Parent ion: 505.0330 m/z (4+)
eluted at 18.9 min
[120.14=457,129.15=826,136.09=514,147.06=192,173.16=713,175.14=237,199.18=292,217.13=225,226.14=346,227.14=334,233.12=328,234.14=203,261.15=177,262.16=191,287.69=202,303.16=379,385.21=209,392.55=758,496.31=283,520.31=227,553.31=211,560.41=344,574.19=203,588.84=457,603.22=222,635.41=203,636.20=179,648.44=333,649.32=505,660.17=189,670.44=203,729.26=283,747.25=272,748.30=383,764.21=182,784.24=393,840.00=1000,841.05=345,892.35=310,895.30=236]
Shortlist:
- IPKPEIYANVYSEKPIR	0.99
Modifications: none
Elemental formula: C94H149N23O26
Calculated monoisotopic mass: 2016.1044 Da
Matched intensity: 34%
Backbone bonds with an ion: 11 of 16
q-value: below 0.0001
Protein match: QKR58E-1 (qkr58E-1, O44435)
Protein positions: 96-112
Species: Drosophila melanogaster
Measured neutral mass: 2016.103 Da
Peak annotations:
Imm-Y 136.09
y1 175.14
y3 385.21
y8 2+ 496.31
y9 2+ 553.31
y14 3+ 560.41
y10 2+ 588.84
y15 3+ 603.22
y16 3+ 635.41
b6-H2O 660.17
y11 2+ 670.44
y6 729.26
y14 2+ 840.00
y7 892.35

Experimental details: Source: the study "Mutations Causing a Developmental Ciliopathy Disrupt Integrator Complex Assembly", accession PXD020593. The study covers Drosophila melanogaster and Homo sapiens. Sample conditions: strain: S2. The peptides come from proteins digested with trypsin. Acquisition instrument: Orbitrap Fusion. Fragment tolerance: 0.5 m/z.